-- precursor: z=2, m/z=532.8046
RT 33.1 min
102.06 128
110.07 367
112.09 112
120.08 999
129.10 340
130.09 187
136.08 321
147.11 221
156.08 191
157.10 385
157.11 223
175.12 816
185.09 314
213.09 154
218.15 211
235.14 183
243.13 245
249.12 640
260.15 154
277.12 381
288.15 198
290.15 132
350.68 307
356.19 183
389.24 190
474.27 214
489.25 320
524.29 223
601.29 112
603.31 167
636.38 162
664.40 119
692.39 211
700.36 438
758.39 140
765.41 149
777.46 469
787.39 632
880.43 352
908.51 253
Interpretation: RMPPPLPTR (prob. 98%)
Chemical formula: C47H81N15O11S; Calculated mass: 1063.5961 Da; Error: -1.3 ppm; Explained intensity: 27%; Bond coverage: 3 of 8; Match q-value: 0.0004; Taxon: Homo sapiens; Measured neutral mass: 1063.595 Da; Peptide ends: one end was not made by the enzyme; Stretches of unproven order: R1-M2, P3-L6, P7-T8
Matched peaks:
Imm-R-NH3	112.09
y1-H2O	157.11
y1	175.12
y4-NH3++	235.14
a2	260.15
b2	288.15
y3-NH3	356.19
y7++	389.24
prec-NH3++	524.29
a6	664.40
b6	692.39
y7	777.46

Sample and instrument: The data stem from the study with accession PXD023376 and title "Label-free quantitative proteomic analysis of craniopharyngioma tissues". In terms of species, the sample is from Homo sapiens. Experimental condition: material: tumor tissue; clinical group: adamantinomatous craniopharyngioma. Proteins were digested with trypsin. For these measurements the instrument was Q Exactive Plus and fragmentation was done by HCD.